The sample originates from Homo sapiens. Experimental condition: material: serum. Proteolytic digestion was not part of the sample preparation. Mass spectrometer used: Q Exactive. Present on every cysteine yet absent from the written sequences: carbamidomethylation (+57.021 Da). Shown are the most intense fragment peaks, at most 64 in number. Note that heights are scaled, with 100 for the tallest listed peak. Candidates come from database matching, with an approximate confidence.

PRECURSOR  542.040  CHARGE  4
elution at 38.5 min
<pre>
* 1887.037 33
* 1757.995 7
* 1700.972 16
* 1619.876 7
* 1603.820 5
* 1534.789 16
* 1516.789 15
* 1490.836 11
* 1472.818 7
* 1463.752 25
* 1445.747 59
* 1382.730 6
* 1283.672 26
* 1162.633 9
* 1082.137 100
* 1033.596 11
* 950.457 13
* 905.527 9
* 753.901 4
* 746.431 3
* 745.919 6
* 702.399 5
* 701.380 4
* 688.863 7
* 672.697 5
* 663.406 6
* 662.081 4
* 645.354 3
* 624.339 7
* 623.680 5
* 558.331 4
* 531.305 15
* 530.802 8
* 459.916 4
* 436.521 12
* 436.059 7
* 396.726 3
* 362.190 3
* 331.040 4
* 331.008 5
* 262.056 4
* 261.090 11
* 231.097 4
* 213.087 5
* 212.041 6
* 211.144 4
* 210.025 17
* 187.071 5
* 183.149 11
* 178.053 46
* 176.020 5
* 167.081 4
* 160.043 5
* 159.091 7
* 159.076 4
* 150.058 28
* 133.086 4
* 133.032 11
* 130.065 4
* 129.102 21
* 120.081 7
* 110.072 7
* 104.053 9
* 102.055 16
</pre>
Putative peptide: RQKLHELQEKLSPLGEEM
Posterior probability: 99%
Calculated mass: 2164.1310 Da | Matched intensity: 27% | Neutral mass: 2164.131 Da | Residues whose order the peaks leave open: R1-H5, K10-L11, P13-L14
Labelled peaks:
<pre>
* 1887.037 33 = b16
* 1757.995 7 = b15
* 1700.972 16 = b14
* 1619.876 7 = ?
* 1603.820 5 = ?
* 1534.789 16 = ?
* 1516.789 15 = ?
* 1490.836 11 = b12
* 1472.818 7 = b12-H2O
* 1463.752 25 = ?
* 1445.747 59 = ?
* 1382.730 6 = ?
* 1283.672 26 = ?
* 1162.633 9 = b9
* 1082.137 100 = ?
* 1033.596 11 = b8
* 950.457 13 = ?
* 905.527 9 = b7
* 753.901 4 = ?
* 746.431 3 = ?
* 745.919 6 = b12^2
* 702.399 5 = b11^2
* 701.380 4 = ?
* 688.863 7 = ?
* 672.697 5 = b17^3
* 663.406 6 = b5
* 662.081 4 = ?
* 645.354 3 = ?
* 624.339 7 = ?
* 623.680 5 = ?
* 558.331 4 = ?
* 531.305 15 = ?
* 530.802 8 = ?
* 459.916 4 = ?
* 436.521 12 = ?
* 436.059 7 = ?
* 396.726 3 = b6^2
* 362.190 3 = ?
* 331.040 4 = ?
* 331.008 5 = ?
* 262.056 4 = ?
* 261.090 11 = y2-H2O
* 231.097 4 = ?
* 213.087 5 = ?
* 212.041 6 = ?
* 211.144 4 = ?
* 210.025 17 = ?
* 187.071 5 = ?
* 183.149 11 = ?
* 178.053 46 = ?
* 176.020 5 = ?
* 167.081 4 = ?
* 160.043 5 = ?
* 159.091 7 = ?
* 159.076 4 = ?
* 150.058 28 = y1
* 133.086 4 = ?
* 133.032 11 = ?
* 130.065 4 = ?
* 129.102 21 = ?
* 120.081 7 = ?
* 110.072 7 = imm. H
* 104.053 9 = imm. M
* 102.055 16 = imm. E
</pre>